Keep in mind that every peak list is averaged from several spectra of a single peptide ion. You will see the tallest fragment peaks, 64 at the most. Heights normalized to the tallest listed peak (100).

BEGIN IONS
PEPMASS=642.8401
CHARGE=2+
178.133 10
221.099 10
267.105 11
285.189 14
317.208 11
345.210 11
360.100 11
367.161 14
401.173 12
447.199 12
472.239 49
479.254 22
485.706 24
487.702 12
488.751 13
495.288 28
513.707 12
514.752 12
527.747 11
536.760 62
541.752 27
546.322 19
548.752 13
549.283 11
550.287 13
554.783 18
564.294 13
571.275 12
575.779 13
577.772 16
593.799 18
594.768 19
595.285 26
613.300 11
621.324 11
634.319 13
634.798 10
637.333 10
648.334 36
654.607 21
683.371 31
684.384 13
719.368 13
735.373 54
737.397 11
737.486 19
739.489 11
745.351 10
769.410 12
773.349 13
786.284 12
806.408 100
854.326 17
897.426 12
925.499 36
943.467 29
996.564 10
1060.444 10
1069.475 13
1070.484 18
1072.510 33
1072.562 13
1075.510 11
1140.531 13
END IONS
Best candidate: VLEHASVC(cam)LTR, probability 0.99
Mods: carbamidomethylation on C8
Molecular formula: C54H93N17O17S
Interpreted peaks: 806.408 (y7), 536.760 (y9^2), 735.373 (y6), 472.239 (y8^2), 648.334 (y5), 1072.510 (y9), 943.467 (y8), 479.254 (b4), 634.319 (prec-NH3^2), 550.287 (b5), 527.747 (y9-H2O^2), 549.283 (y4), 637.333 (b6)

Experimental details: The sample material stems from Zea mays. Fragmentation used: CID.